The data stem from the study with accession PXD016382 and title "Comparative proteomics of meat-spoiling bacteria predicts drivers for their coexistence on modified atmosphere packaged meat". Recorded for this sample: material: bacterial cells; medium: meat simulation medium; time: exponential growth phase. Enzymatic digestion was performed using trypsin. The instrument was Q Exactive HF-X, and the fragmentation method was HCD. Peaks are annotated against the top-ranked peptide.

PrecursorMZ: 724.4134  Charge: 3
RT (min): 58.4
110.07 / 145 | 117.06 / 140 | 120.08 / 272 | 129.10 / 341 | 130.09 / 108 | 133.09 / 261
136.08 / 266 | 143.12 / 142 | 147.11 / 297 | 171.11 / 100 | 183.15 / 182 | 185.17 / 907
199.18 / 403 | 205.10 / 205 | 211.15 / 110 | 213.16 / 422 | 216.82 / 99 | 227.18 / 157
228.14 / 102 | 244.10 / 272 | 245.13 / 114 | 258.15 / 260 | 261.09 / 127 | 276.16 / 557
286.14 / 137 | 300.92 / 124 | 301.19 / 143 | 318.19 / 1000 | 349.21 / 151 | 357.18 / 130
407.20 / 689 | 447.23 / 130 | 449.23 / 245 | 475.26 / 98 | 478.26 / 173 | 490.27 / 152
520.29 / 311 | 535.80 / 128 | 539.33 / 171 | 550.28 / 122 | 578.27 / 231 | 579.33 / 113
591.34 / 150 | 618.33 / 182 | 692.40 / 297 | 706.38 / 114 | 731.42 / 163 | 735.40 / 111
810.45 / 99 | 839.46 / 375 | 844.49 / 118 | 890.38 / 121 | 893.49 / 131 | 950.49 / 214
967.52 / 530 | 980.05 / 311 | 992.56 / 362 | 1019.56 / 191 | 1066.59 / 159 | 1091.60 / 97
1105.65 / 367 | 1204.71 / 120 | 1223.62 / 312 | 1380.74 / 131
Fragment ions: 147.11 y1 +K, 349.21 y3 +TT, 478.26 y4 +E, 591.34 y5 +I, 692.40 y6 +T, 839.46 y7 +F, 967.52 y8 +Q, 1066.59 y9 +V, 1380.74 y12 +SNL, 980.05 y18++, 213.16 b2 +LV, 992.56 b10, 1105.65 b11 +L, 1204.71 b12 +V, 129.10 y1-H2O, 130.09 y1-NH3, 950.49 y8-NH3, 475.26 y8-H2O++, 731.42 b14-H2O++, 185.17 a2, 258.15 int(VTG), 110.07 imm(H), 120.08 imm(F)
Hits:
#1 LVTGIAHVSNLVQFTIETTK: 90%
Mods: none | Chemical formula: C98H163N25O30 | Intensity explained: 43% | Cleavages seen: 11 of 19 | Species: Carnobacterium maltaromaticum | Measured neutral mass: 2170.218 Da | Residues whose order the peaks leave open: L1-V2, T3-V8, S9-N10